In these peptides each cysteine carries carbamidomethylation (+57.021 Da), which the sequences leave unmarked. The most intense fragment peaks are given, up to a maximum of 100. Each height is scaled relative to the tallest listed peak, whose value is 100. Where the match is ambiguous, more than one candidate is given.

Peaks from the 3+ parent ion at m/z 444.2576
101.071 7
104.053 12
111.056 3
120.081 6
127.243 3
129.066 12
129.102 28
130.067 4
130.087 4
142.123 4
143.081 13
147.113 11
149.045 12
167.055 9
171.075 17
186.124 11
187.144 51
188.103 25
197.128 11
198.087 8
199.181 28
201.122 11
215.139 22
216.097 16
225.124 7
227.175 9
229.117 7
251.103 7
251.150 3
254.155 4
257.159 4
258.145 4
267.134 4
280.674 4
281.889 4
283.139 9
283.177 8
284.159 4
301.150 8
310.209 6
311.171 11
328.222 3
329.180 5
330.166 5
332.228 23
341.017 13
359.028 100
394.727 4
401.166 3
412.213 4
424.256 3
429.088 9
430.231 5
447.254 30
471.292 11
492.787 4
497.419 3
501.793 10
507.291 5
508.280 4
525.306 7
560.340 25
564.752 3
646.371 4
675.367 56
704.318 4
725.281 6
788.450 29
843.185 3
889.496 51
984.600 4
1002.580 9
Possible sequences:
  NTIITIDIDGKK (99%)
Mods: none | Elemental formula: C58H103N15O20 | Intensity explained: 44% | Bonds covered: 9 of 11 | Residues whose order the peaks leave open: N1-T2, G10-K11
Annotation: 129.10 y1-H2O, 130.09 y1-NH3, 147.11 y1, 188.10 a2, 198.09 b2-H2O, 216.10 b2, 280.67 y5++, 301.15 int(DGK), 311.17 b3-H2O, 328.22 int(TII), 329.18 b3, 330.17 int(TID), 332.23 y3, 394.73 y7++, 401.17 int(DIDG), 424.26 b4-H2O, 430.23 y4-NH3, 447.25 y4, 492.79 y9-H2O++, 501.79 y9++, 525.31 b5-H2O, 560.34 y5, 675.37 y6, 788.45 y7, 889.50 y8, 1002.58 y9

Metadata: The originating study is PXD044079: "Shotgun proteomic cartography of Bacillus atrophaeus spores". Taxon: Bacillus atrophaeus ATCC 9372. Recorded for this sample: strain: ATCC 9372; material: spores; extract: SDS-PAGE single band, trypsin digest. Protease: trypsin. Spectrometer: Q Exactive HF.